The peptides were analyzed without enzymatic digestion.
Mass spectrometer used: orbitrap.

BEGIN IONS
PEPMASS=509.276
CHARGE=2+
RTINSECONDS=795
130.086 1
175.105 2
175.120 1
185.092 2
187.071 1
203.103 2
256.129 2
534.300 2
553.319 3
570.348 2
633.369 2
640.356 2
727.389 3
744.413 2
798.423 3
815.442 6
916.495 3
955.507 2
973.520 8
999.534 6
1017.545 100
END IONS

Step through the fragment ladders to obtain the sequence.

The 2+ precursor ion, m/z 509.276, has neutral mass 1016.537 Da.

y ions, from the C-terminus, starting at water plus a proton (19.018):
y1 175.120: +156.102 = R
y(n) 570.348: +395.228 = an open gap
y(n) 744.413: +174.065 = maybe A + C, or S + S; order not shown
y(n) 815.442: +71.029 = A
y(n) 916.495: +101.053 = T
Whole peptide (MH+) minus the last y ion: 101.05 = T

Result: TTA<174.065><395.228>R, incomplete where a mass is shown.

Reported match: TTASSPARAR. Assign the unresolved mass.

SS accounts for the 174.065 gap (calc. 174.064).
PARA accounts for the 395.228 gap (calc. 395.228).
Peptide mass: 1016.536 Da (calculated).

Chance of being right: 0.99
Assignments:
| m/z | ion |
|---|---|
| 175.105 | a2 |
| 175.120 | y1 |
| 185.092 | b2-H2O |
| 203.103 | b2 |
| 256.129 | b3-H2O |
| 553.319 | y5-NH3 |
| 570.348 | y5 |
| 640.356 | y6-NH3 |
| 727.389 | y7-NH3 |
| 744.413 | y7 |
| 798.423 | y8-NH3 |
| 815.442 | y8 |
| 916.495 | y9 |
| 1017.545 | prec |